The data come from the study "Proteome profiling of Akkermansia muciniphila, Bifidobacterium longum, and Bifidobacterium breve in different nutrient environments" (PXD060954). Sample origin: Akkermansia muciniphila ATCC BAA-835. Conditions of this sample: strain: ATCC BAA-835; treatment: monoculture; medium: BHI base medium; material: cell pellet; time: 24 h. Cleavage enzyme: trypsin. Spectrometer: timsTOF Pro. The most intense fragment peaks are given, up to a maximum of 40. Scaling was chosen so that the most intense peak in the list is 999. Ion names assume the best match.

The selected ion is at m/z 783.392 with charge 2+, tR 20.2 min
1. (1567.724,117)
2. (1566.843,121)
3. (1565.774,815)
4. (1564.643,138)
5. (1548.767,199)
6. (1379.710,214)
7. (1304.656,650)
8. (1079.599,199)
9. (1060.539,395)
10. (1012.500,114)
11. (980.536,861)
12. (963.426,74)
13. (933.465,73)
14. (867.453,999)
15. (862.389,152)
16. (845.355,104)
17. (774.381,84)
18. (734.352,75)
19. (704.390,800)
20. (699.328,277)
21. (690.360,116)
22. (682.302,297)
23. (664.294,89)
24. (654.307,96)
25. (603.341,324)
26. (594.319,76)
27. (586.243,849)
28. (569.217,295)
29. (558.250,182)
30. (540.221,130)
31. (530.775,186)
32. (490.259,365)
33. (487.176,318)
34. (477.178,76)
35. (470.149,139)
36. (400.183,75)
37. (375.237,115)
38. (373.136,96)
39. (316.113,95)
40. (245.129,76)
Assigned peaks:
ion	m/z
y3	375.237
y4	490.259
y5	603.341
y6	704.390
y7	867.453
y8	980.536
y9	1079.599
y12	1379.710
y12(2+)	690.360
b3	316.113
b4	373.136
b5	487.176
b6	586.243
b7	699.328
b8	862.389
b5-NH3	470.149
b6-NH3	569.217
b7-NH3	682.302
b8-NH3	845.355
a6	558.250
prec-H2O(2+)	774.381
prec	1565.774
EGNV internal	400.183
Ranking:
1) DAEGNVLYTIDLSR (high)
Modified residues: none | Share of listed intensity explained: 74% | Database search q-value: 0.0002 | Protein match: Lysine--tRNA ligase (lysS, B2UQ97) | Species: Akkermansia muciniphila | Residues whose order the peaks leave open: D1-A2, L12-R14